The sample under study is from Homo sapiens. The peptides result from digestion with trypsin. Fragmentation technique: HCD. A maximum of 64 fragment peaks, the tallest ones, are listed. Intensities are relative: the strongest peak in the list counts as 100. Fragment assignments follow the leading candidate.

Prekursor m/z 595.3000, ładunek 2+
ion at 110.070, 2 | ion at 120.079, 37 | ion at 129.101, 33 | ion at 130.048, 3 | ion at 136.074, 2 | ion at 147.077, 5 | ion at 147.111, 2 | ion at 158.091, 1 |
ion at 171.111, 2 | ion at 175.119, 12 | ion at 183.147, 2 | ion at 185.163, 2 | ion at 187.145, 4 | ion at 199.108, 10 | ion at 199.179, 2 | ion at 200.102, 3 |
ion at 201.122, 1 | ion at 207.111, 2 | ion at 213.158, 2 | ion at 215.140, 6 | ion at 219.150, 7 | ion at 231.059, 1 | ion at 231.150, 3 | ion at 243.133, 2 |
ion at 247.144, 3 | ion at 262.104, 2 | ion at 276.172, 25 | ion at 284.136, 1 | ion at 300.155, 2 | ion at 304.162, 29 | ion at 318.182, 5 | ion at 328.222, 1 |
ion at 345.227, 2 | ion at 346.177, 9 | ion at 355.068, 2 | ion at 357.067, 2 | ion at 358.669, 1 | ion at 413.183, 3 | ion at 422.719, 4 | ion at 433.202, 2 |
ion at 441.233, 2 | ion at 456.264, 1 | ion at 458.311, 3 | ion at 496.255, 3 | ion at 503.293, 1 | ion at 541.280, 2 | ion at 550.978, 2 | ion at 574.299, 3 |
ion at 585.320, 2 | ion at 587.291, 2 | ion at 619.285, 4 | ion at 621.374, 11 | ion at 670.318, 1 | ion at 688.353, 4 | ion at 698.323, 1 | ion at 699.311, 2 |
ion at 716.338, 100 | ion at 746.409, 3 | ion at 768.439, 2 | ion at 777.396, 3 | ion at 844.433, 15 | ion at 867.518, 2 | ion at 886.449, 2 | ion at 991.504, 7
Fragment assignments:
175.119 y1
304.162 y2
433.202 y3
619.285 y4
716.338 y5
358.669 y5 2+
844.433 y6
422.719 y6 2+
991.504 y7
496.255 y7 2+
199.108 b2
346.177 b3
886.449 b7
158.091 y1-NH3
698.323 y5-H2O
699.311 y5-NH3
456.264 b4-H2O
171.111 a2
318.182 a3
219.150 VF-CO internal
247.144 VF internal
276.172 FK internal
413.183 PWE internal
541.280 KPWE internal
120.079 imm F
Proposed peptide: (+42.01)-GVFKPWEER 90%
Chemical formula: C56H80N14O15; Error: -6.1 ppm; Share of listed intensity explained: 69%; Protein match: PITH domain-containing protein 1 (PITHD1, Q9GZP4); Residues: 53-61; Taxon: Homo sapiens; Measured neutral mass: 1188.585 Da; Stretches of unproven order: G1-V2